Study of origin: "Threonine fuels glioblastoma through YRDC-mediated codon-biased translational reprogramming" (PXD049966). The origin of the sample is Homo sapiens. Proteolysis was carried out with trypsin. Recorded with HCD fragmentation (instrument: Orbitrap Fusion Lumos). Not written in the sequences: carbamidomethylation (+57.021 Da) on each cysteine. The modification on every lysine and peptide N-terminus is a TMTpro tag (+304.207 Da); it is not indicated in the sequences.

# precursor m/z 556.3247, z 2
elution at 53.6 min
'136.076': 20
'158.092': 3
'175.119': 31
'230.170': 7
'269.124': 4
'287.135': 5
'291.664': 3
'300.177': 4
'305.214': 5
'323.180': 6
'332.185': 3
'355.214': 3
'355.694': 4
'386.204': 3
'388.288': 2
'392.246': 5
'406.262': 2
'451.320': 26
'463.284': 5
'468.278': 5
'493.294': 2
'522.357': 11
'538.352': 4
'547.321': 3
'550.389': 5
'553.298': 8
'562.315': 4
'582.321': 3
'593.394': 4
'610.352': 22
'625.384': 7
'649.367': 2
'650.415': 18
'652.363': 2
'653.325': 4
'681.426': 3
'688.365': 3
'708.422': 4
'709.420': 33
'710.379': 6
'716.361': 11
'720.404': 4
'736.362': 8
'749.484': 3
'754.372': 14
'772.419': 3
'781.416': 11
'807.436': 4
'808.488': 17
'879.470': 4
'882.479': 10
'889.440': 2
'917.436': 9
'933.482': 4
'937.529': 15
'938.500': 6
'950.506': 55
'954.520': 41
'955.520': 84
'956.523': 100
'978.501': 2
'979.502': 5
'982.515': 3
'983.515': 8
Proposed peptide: SAFVVER (99%)
Mods: only the fixed ones
Formula: C44[13C]7H83N11[15N]2O14
Calculated mass: 1110.6358 Da
Explained intensity: 22%
Taxon: Homo sapiens
Peak identities:
'136.076': 20 ?
'158.092': 3 y1-NH3
'175.119': 31 y1
'230.170': 7 ?
'269.124': 4 ?
'287.135': 5 y2-NH3
'291.664': 3 ?
'300.177': 4 ?
'305.214': 5 whole tag
'323.180': 6 ?
'332.185': 3 ?
'355.214': 3 ?
'355.694': 4 ?
'386.204': 3 y3-NH3
'388.288': 2 ?
'392.246': 5 b1
'406.262': 2 ?
'451.320': 26 ?
'463.284': 5 b2
'468.278': 5 ?
'493.294': 2 ?
'522.357': 11 ?
'538.352': 4 ?
'547.321': 3 precursor-H2O^2
'550.389': 5 ?
'553.298': 8 ?
'562.315': 4 ?
'582.321': 3 ?
'593.394': 4 ?
'610.352': 22 b3
'625.384': 7 ?
'649.367': 2 y5
'650.415': 18 ?
'652.363': 2 ?
'653.325': 4 ?
'681.426': 3 a4
'688.365': 3 ?
'708.422': 4 ?
'709.420': 33 b4
'710.379': 6 ?
'716.361': 11 ?
'720.404': 4 y6
'736.362': 8 ?
'749.484': 3 ?
'754.372': 14 ?
'772.419': 3 ?
'781.416': 11 ?
'807.436': 4 ?
'808.488': 17 b5
'879.470': 4 ?
'882.479': 10 ?
'889.440': 2 ?
'917.436': 9 ?
'933.482': 4 ?
'937.529': 15 b6
'938.500': 6 ?
'950.506': 55 ?
'954.520': 41 ?
'955.520': 84 ?
'956.523': 100 ?
'978.501': 2 ?
'979.502': 5 ?
'982.515': 3 ?
'983.515': 8 ?